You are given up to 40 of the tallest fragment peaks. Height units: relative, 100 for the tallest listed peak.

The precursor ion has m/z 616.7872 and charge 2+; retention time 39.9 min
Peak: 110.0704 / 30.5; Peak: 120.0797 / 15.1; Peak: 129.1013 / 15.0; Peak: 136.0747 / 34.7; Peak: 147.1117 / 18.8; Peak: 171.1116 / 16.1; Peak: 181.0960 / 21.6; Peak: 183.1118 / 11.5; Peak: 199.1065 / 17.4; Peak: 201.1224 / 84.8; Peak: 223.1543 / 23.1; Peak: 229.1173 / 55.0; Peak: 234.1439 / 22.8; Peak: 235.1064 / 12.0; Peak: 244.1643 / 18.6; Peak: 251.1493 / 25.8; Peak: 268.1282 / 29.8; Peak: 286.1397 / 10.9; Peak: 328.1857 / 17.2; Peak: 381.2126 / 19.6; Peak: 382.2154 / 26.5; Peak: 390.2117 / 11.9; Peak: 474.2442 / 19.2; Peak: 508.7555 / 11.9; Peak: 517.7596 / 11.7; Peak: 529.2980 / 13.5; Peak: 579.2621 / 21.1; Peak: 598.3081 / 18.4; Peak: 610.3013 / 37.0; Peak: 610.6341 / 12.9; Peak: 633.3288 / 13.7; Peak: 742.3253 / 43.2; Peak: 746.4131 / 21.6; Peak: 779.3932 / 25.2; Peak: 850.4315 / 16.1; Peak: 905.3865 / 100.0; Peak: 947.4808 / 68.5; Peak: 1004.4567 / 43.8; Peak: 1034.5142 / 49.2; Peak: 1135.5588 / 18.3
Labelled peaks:
| m/z | ion |
|---|---|
| 147.1117 | y(1) +K |
| 579.2621 | y(5) |
| 742.3253 | y(6) +Y |
| 905.3865 | y(7) +Y |
| 1004.4567 | y(8) +V |
| 229.1173 | b(2) +DL |
| 328.1857 | b(3) +V |
| 129.1013 | y(1)-H2O |
| 201.1224 | a(2) |
| 136.0747 | immonium Y |
Call: DLVYYSSEEK
Confidence: 0.99
Modified residues: none | Intensity explained: 40% | Bond coverage: 5 of 9 | Residues whose order the peaks leave open: D1-L2, S6-E9

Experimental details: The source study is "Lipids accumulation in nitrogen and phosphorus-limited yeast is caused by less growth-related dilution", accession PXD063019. Species in the dataset: Yarrowia lipolytica and Rhodotorula toruloides. Sample details: strain: IFO0880; material: cells; method: label-free data-dependent acquisition, Orbitrap Fusion Lumos. The peptides come from proteins digested with trypsin. How were the ions fragmented? By HCD.